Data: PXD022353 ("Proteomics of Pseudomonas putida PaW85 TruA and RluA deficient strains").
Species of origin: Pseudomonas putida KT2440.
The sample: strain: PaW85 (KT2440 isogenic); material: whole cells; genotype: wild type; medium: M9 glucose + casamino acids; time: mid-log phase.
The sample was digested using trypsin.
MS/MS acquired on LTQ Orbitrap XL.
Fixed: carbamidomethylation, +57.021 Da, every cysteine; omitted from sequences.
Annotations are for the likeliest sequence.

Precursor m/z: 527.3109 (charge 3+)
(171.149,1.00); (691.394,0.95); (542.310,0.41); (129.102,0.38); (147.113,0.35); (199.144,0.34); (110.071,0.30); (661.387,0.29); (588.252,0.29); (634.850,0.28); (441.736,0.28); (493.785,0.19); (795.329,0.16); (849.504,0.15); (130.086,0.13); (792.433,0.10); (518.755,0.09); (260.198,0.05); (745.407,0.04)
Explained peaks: [(147.113, "y1"), (849.504, "y8"), (493.785, "y9^2"), (542.310, "y10^2"), (634.850, "y12^2"), (691.394, "y13^2"), (199.144, "b2"), (129.102, "y1-18"), (130.086, "y1-17"), (171.149, "a2"), (110.071, "Imm-H")]
Interpretation: VVLANPHGLHARPAK
Certainty: high
Other possibilities: n/a
Mass error: +0.1 ppm | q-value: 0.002 | Observed mass: 1578.911 Da